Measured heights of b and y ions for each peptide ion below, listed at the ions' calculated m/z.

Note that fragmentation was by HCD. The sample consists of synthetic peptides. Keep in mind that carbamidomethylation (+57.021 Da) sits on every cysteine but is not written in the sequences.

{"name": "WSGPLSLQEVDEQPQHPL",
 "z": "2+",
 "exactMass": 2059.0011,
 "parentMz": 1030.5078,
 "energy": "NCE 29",
 "peaks": {"591.325": [999, "y5"], "963.453": [511, "y8"], "1191.564": [464, "y10"], "229.155": [437, "y2"], "1319.623": [407, "y11"], "1519.739": [403, "y13"], "366.214": [326, "y3"], "1432.707": [302, "y12"], "1062.521": [249, "y9"], "865.441": [240, "y15^2+"], "848.426": [185, "y7"], "893.952": [165, "y16^2+"], "541.277": [145, "b5"], "869.452": [108, "b8"], "741.393": [97, "b7"], "1469.691": [77, "b13"], "998.494": [70, "b9"], "719.383": [67, "y6"], "1212.589": [57, "b11"], "274.119": [54, "b2"], "628.309": [48, "b6"], "132.102": [37, "y1"]}}

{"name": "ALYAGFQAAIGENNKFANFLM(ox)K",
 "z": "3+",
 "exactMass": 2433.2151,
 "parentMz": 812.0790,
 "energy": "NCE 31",
 "peaks": {"348.192": [999, "b3"], "185.128": [790, "b2"], "1008.504": [635, "y18^2+"], "294.148": [503, "y2"], "842.430": [449, "y15^2+"], "906.459": [376, "y16^2+"], "1428.694": [363, "y12"], "1044.023": [358, "y19^2+"], "806.911": [309, "y14^2+"], "714.851": [280, "y12^2+"], "1125.554": [274, "y20^2+"], "739.381": [254, "y6"], "979.993": [244, "y17^2+"], "886.449": [214, "y7"], "407.232": [211, "y3"], "771.393": [204, "y13^2+"], "419.229": [176, "b4"], "147.113": [146, "y1"], "554.301": [140, "y4"], "1541.778": [105, "y13"], "1014.544": [72, "y8"], "1371.673": [71, "y11"], "1128.587": [71, "y9"], "1612.815": [70, "y14"], "1242.630": [70, "y10"], "751.377": [56, "b7"], "1683.852": [54, "y15"], "621.819": [48, "y10^2+"], "623.319": [38, "b6"]}}

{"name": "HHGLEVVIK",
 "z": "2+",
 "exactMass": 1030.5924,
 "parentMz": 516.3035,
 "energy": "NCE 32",
 "peaks": {"447.774": [999, "y8^2+"], "275.125": [761, "b2"], "757.482": [682, "y7"], "772.410": [628, "b7"], "147.113": [597, "y1"], "673.342": [595, "b6"], "260.197": [488, "y2"], "894.541": [274, "y8"], "574.273": [213, "b5"], "337.174": [173, "b6^2+"], "359.265": [116, "y3"], "885.494": [115, "b8"], "458.334": [90, "y4"], "386.709": [82, "b7^2+"], "445.231": [52, "b4"], "700.460": [51, "y6"], "287.640": [43, "b5^2+"], "587.376": [28, "y5"], "332.147": [26, "b3"], "443.251": [9, "b8^2+"]}}

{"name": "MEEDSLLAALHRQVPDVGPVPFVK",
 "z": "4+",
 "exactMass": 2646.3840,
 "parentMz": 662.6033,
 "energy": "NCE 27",
 "peaks": {"796.441": [999, "y22^3+"], "839.455": [677, "y23^3+"], "261.090": [512, "b2"], "1054.593": [238, "y10"], "490.302": [197, "y4"], "915.523": [189, "y17^2+"], "753.427": [168, "y21^3+"], "743.445": [153, "y7"], "787.944": [152, "y14^2+"], "686.424": [139, "y6"], "527.800": [135, "y10^2+"], "715.084": [107, "y20^3+"], "842.513": [97, "y8"], "844.486": [90, "y15^2+"], "972.065": [82, "y18^2+"], "390.133": [73, "b3"], "531.940": [73, "b14^3+"], "147.113": [68, "y1"], "343.715": [63, "y6^2+"], "654.663": [59, "b18^3+"], "648.379": [59, "y18^3+"], "719.414": [54, "y13^2+"], "635.656": [51, "b17^3+"], "903.446": [50, "b16^2+"], "981.491": [50, "b18^2+"], "610.684": [42, "y17^3+"], "372.226": [41, "y7^2+"], "686.074": [39, "y19^3+"], "1079.552": [37, "b20^2+"], "602.633": [35, "b16^3+"], "705.276": [34, "b6"], "246.181": [26, "y2"], "747.872": [25, "b13^2+"], "952.980": [24, "b17^2+"], "957.540": [24, "y9"], "505.160": [23, "b4"], "1129.636": [23, "y21^2+"], "498.917": [17, "b13^3+"], "589.371": [17, "y5"], "197.128": [17, "y3^2+"], "818.360": [16, "b7"], "960.434": [15, "b9"], "889.397": [15, "b8"], "525.632": [14, "y14^3+"], "1028.607": [12, "y19^2+"], "1153.662": [11, "y11"], "587.005": [10, "y16^3+"], "563.326": [9, "y15^3+"], "1210.577": [9, "b11"], "592.192": [9, "b5"], "564.291": [8, "b15^3+"], "393.250": [8, "y3"], "687.014": [8, "b19^3+"], "421.760": [7, "y8^2+"]}}

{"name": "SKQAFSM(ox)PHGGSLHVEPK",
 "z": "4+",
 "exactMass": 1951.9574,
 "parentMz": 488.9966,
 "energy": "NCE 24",
 "peaks": {"570.607": [999, "b16^3+"], "216.134": [952, "b2"], "244.166": [883, "y2"], "537.265": [672, "y15^3+"], "696.340": [468, "y13^2+"], "579.951": [433, "y16^3+"], "579.307": [394, "y11^2+"], "494.570": [354, "b14^3+"], "513.586": [349, "y14^3+"], "344.193": [281, "b3"], "472.277": [232, "y4"], "464.563": [230, "y13^3+"], "769.875": [220, "y14^2+"], "462.251": [175, "y9^2+"], "672.822": [163, "b13^2+"], "527.593": [156, "b15^3+"], "147.113": [134, "y1"], "415.230": [108, "b4"], "530.780": [106, "y10^2+"], "602.958": [99, "b17^3+"], "386.540": [97, "y11^3+"], "805.393": [79, "y15^2+"], "796.366": [73, "b7"], "515.742": [68, "b9^2+"], "305.171": [65, "y5^2+"], "562.298": [58, "b5"], "373.208": [50, "y3"]}}

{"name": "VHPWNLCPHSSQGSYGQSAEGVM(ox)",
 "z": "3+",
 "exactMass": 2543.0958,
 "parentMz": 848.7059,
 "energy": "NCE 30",
 "peaks": {"166.053": [999, "y1"], "237.135": [675, "b2"], "1140.498": [225, "b21^2+"], "322.143": [182, "y3"], "968.431": [164, "b17^2+"], "1111.987": [163, "b20^2+"], "265.122": [156, "y2"], "1190.032": [108, "b22^2+"], "794.360": [103, "b14^2+"], "1047.466": [100, "b19^2+"], "451.186": [99, "y4"], "875.891": [92, "b15^2+"], "907.424": [85, "b7"], "1011.947": [63, "b18^2+"], "904.402": [40, "b16^2+"], "522.223": [35, "y5"], "747.394": [26, "b6"], "571.272": [21, "b9^2+"]}}

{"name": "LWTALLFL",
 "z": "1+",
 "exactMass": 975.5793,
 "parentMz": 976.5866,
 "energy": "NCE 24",
 "peaks": {"698.424": [999, "b6"], "585.340": [860, "b5"], "845.492": [856, "b7"], "472.255": [139, "b4"], "677.423": [100, "y6"]}}

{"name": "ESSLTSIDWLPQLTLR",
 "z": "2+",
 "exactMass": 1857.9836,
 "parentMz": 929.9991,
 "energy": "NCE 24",
 "peaks": {"727.446": [999, "y6"], "1141.636": [664, "y9"], "840.530": [349, "y7"], "1026.609": [270, "y8"], "1442.800": [249, "y12"], "1341.753": [206, "y11"], "1254.720": [161, "y10"], "1132.552": [154, "b10"], "389.251": [129, "y3"], "833.389": [129, "b8"], "417.198": [92, "b4"], "175.119": [82, "y1"], "304.114": [80, "b3"]}}

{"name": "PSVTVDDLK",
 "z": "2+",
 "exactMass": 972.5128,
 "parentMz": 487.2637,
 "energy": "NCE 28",
 "peaks": {"876.467": [999, "y8"], "260.197": [801, "y2"], "789.435": [740, "y7"], "690.367": [736, "y6"], "185.092": [602, "b2"], "714.330": [391, "b7"], "147.113": [280, "y1"], "284.160": [214, "b3"], "589.319": [182, "y5"], "375.224": [136, "y3"], "490.251": [109, "y4"], "385.208": [105, "b4"], "599.304": [74, "b6"], "484.277": [47, "b5"], "827.415": [34, "b8"], "395.221": [23, "y7^2+"]}}

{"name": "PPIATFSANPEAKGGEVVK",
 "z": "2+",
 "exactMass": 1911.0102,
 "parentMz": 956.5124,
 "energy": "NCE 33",
 "peaks": {"1013.563": [999, "y10"], "899.462": [950, "b9"], "379.234": [782, "b4"], "588.335": [601, "y6"], "907.986": [584, "y18^2+"], "308.197": [540, "b3"], "480.282": [412, "b5"], "784.391": [352, "b16^2+"], "787.467": [350, "y8"], "1285.675": [348, "y13"], "1127.605": [328, "y11"], "883.460": [312, "b18^2+"], "785.419": [307, "b8"], "627.350": [282, "b6"], "1125.557": [279, "b11"], "1198.643": [271, "y12"], "716.430": [271, "y7"], "1196.595": [266, "b12"], "1432.743": [241, "y14"], "246.181": [238, "y2"], "1533.791": [210, "y15"], "345.250": [198, "y3"], "833.925": [169, "b17^2+"], "767.399": [167, "y15^2+"], "714.382": [157, "b7"], "1604.828": [152, "y16"], "802.918": [144, "y16^2+"], "147.113": [142, "y1"], "195.113": [138, "b2"], "531.314": [131, "y5"], "859.460": [82, "y17^2+"], "1324.690": [50, "b13"], "996.515": [47, "b10"], "719.870": [37, "b15^2+"], "474.292": [33, "y4"]}}

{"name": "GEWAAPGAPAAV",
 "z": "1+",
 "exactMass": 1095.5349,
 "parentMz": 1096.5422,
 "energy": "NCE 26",
 "peaks": {"582.325": [999, "y7"], "740.336": [494, "b8"], "653.362": [135, "y8"], "357.213": [128, "y4"], "515.225": [107, "b5"], "444.188": [43, "b4"], "669.299": [41, "b7"]}}

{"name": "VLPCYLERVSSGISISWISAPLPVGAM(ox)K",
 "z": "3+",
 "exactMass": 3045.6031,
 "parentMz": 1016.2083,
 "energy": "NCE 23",
 "peaks": {"828.465": [999, "y8"], "986.534": [779, "y10"], "618.328": [412, "y6"], "899.502": [401, "y9"], "1031.534": [271, "b8"], "1099.618": [210, "y11"], "422.207": [189, "y4"], "974.503": [157, "b17^2+"], "1474.772": [149, "b13"], "1372.729": [136, "y13"], "881.464": [135, "b16^2+"], "737.890": [128, "b13^2+"], "1217.635": [111, "b10"], "1130.603": [109, "b9"], "1031.046": [102, "b18^2+"], "1674.888": [89, "b15"], "1285.697": [89, "y12"], "213.160": [86, "b2"], "1304.667": [85, "b11"], "147.113": [58, "y1"], "294.148": [45, "y2"], "781.406": [44, "b14^2+"]}}

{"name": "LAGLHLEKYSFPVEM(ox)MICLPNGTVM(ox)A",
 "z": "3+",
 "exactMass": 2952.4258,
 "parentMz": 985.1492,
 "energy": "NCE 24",
 "peaks": {"237.090": [999, "y2"], "1125.062": [552, "b19^2+"], "705.324": [462, "y7"], "336.159": [243, "y3"], "988.505": [235, "b17^2+"], "1068.520": [234, "b18^2+"], "931.963": [222, "b16^2+"], "1359.179": [152, "b24^2+"], "1259.678": [133, "b11"], "1230.610": [124, "b21^2+"], "818.408": [123, "y8"], "1309.644": [104, "b23^2+"], "792.925": [102, "b14^2+"], "630.343": [91, "b11^2+"], "1259.121": [87, "b22^2+"], "866.442": [85, "b15^2+"], "605.377": [67, "b6"], "1025.578": [66, "b9"], "978.438": [63, "y9"], "242.150": [60, "b3"], "1356.649": [59, "y23^2+"], "1112.610": [58, "b10"], "492.293": [58, "b5"], "437.206": [47, "y4"], "734.420": [47, "b7"], "494.228": [46, "y5"], "728.403": [38, "b13^2+"]}}